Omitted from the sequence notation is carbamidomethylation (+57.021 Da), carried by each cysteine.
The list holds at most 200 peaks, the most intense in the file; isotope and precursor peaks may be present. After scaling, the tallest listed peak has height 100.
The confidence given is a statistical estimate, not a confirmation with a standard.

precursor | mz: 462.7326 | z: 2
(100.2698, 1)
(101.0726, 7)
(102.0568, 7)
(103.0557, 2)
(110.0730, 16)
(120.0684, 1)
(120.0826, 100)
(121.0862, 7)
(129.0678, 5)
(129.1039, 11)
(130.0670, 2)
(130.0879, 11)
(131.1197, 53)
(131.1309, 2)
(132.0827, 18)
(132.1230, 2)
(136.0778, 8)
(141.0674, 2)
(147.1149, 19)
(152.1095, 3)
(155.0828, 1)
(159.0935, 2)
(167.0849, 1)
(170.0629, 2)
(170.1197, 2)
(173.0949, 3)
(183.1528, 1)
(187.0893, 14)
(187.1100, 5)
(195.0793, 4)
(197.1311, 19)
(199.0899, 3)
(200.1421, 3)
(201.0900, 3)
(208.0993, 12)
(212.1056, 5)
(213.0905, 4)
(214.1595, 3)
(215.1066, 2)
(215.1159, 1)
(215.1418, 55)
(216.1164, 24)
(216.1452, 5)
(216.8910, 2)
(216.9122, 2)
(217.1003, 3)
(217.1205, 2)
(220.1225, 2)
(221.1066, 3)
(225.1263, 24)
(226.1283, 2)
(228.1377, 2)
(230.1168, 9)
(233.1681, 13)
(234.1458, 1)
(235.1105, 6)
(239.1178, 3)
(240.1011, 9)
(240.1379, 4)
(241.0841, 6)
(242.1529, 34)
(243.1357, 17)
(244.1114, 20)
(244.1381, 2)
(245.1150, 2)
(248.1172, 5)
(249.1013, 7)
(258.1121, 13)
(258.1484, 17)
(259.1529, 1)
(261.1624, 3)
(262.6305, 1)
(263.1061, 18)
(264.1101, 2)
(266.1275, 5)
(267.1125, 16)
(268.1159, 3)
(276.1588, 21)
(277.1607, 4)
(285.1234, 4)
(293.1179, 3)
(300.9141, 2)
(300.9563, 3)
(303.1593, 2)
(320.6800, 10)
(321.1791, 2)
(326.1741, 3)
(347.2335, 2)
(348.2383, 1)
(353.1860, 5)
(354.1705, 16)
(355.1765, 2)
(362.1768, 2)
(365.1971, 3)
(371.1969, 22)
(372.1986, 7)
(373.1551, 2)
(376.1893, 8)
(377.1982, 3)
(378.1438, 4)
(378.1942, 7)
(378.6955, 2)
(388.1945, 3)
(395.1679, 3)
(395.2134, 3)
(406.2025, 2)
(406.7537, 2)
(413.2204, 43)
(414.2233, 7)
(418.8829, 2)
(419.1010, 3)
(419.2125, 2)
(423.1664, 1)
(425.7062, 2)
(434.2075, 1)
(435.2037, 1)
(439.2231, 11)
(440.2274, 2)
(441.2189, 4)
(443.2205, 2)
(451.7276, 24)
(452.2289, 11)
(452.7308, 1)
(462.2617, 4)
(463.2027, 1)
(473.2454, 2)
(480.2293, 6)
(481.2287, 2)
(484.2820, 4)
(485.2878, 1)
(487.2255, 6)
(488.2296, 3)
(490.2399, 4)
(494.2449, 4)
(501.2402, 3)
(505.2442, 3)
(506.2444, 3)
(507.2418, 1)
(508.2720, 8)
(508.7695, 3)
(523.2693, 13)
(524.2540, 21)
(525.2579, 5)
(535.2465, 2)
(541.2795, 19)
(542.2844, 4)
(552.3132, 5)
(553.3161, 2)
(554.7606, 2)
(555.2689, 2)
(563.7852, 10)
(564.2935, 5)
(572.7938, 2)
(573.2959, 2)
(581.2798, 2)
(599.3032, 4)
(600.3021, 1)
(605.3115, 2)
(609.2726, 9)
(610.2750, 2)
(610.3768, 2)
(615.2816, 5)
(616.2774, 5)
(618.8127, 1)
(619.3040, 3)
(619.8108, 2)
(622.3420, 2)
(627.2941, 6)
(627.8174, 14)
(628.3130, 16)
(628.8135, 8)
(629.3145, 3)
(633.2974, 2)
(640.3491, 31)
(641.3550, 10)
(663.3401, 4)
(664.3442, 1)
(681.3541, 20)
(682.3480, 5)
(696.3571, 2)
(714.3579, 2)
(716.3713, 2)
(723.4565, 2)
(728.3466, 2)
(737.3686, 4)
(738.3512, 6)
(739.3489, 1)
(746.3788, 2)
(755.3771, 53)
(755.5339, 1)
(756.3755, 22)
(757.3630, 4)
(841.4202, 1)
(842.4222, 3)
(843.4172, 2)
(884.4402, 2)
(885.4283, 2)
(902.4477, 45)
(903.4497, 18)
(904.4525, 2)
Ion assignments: 147.11 (y1), 276.16 (y2), 439.22 (y3), 552.31 (y4), 681.35 (y5), 244.11 (b2), 373.16 (b3), 129.10 (y1-H2O), 130.09 (y1-NH3), 258.15 (y2-H2O), 663.34 (y5-H2O), 425.71 (y6-NH3^2), 216.12 (a2), 102.06 (immonium E), 136.08 (immonium Y), 159.09 (immonium W), 245.12 (b2 13C), 259.15 (y2-H2O 13C), 277.16 (y2 13C), 440.23 (y3 13C), 553.32 (y4 13C), 664.34 (y5-H2O 13C)
First choice: GWEIYEK - fairly confident
Modifications: none
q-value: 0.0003
Precursor neutral mass: 923.451 Da
Probably co-isolated: LQELFDVQHEK (3+), giving 242.15 (b2), 371.20 (b3), 413.22 (y3), 484.28 (b4), 541.28 (y4), 640.35 (y5), 746.38 (b6), 755.38 (y6), 902.45 (y7)

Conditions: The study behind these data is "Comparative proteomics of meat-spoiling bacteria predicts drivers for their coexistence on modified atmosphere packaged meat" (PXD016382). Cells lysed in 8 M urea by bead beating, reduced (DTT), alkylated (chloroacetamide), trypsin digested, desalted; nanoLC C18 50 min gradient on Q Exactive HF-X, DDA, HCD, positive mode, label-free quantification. Recorded for this sample: material: bacterial cells; medium: meat simulation medium; time: exponential growth phase. Proteins were subjected to digestion with trypsin. Peptides were fragmented with HCD and the spectra were recorded on Q Exactive HF-X.